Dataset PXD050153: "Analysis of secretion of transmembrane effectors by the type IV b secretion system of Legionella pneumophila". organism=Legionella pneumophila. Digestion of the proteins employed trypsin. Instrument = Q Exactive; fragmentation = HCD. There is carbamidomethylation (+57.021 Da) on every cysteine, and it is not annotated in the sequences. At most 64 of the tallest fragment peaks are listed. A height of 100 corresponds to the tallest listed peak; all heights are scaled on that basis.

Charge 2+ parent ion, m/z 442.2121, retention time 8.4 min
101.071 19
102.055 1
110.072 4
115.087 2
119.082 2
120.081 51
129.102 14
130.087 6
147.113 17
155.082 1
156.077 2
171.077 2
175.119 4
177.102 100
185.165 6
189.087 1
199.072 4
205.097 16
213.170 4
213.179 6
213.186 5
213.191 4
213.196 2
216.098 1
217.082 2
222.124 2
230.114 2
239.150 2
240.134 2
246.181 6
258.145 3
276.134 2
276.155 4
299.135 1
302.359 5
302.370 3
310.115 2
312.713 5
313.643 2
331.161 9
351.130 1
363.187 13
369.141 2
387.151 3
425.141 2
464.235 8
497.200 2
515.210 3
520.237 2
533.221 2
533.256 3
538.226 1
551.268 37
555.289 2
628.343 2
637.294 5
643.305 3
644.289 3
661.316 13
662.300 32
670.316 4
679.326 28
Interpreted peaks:
  147.113 y(1)
  276.155 y(2)
  363.187 y(3)
  464.235 y(4)
  551.268 y(5)
  276.134 y(5) 2+
  679.326 y(6)
  205.097 b(2)
  129.102 y(1)-H2O
  130.087 y(1)-NH3
  258.145 y(2)-H2O
  533.256 y(5)-H2O
  661.316 y(6)-H2O
  662.300 y(6)-NH3
  331.161 y(6)-H2O 2+
  177.102 a(2)
  171.077 ST-H2O internal
  189.087 ST internal
  199.072 SE-H2O internal
  216.098 QS internal
  217.082 SE internal
  101.071 Q immonium
  102.055 E immonium
  120.081 F immonium
Sequences that fit:
* GFQSTSEK - 0.99
Modified residues: none
Chemical formula: C37H58N10O15
Calculated monoisotopic mass: 882.4083 Da
Backbone bonds with an ion: 6 of 7
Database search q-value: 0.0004
Neutral mass: 882.410 Da